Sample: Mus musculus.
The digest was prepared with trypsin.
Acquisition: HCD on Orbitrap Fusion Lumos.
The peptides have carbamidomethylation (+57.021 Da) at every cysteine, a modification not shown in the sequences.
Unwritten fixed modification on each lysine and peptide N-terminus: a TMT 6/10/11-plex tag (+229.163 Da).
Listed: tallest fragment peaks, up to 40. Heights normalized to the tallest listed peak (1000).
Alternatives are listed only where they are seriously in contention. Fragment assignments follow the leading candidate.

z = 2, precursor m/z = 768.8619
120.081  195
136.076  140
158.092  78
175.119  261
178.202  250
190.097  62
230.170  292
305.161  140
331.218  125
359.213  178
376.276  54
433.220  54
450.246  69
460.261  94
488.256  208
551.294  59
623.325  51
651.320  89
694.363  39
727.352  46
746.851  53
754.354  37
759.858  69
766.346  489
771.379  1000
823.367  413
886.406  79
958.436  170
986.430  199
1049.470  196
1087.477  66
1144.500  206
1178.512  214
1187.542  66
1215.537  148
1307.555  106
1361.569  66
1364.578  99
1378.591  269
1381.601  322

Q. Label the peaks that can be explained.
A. y1 +R = 175.119, y4 +GAF = 450.246, y5 +T = 551.294, y7 +GY = 771.379, y8 +N(deam) = 886.406, y9 +Y = 1049.470, y10 +E = 1178.512, b1 +E = 359.213, b2 +E = 488.256, b3 +Y = 651.320, b4 +N(deam) = 766.346, b5 +G = 823.367, b6 +Y = 986.430, b7 +T = 1087.477, b8 +G = 1144.500, b9 +A = 1215.537, y1-NH3 = 158.092, y2-NH3 = 305.161, y4-NH3 = 433.220, y7-NH3 = 754.354, a1 = 331.218, a2 = 460.261, a3 = 623.325, a6 = 958.436, a9 = 1187.542, precursor-H2O++ = 759.858, imm(F) = 120.081, imm(Y) = 136.076, intact tag = 230.170

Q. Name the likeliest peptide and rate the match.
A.
#1 EEYN(deam)GYTGAFR, 0.99

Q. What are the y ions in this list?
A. y1, y4, y5, y7, y8, y9 and y10.

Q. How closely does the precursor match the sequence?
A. Theory gives m/z 768.8620; the error is then -0.2 ppm.

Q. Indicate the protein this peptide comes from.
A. Serotransferrin (Tf, Q921I1), residues 532 to 542; the same sequence is also encoded elsewhere (other genes: 1).